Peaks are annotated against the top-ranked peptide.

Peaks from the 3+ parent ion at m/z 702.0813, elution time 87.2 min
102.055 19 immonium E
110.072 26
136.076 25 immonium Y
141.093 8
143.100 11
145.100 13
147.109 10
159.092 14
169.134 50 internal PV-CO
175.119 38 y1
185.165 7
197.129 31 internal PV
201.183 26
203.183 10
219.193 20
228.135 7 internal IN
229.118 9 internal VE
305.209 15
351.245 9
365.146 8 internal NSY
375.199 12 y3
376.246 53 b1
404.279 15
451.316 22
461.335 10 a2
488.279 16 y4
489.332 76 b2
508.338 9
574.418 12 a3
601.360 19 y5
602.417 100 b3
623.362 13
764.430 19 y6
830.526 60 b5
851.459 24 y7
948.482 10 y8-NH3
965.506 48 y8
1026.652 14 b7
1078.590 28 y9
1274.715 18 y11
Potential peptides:
* (+304.21)-ALLVEPVINSYLLAER, probability 0.99
Modifications: an iTRAQ 8-plex tag on the N-terminus | Formula: C90[13C]7H162N23[15N]O27 | Calculated monoisotopic mass: 2103.2246 Da | Precursor mass error: -1.2 ppm | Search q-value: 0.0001 | Protein: Protein-glutamine gamma-glutamyltransferase 2 (TGM2, P21980) | Location: 565-580 | Neutral mass: 2103.222 Da

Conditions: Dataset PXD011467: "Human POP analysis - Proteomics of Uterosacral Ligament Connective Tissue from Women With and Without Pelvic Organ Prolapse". Sample: Homo sapiens. Experimental condition: material: uterosacral ligament connective tissue. The peptides result from digestion with trypsin. The mass spectrometer used for acquisition was Q Exactive.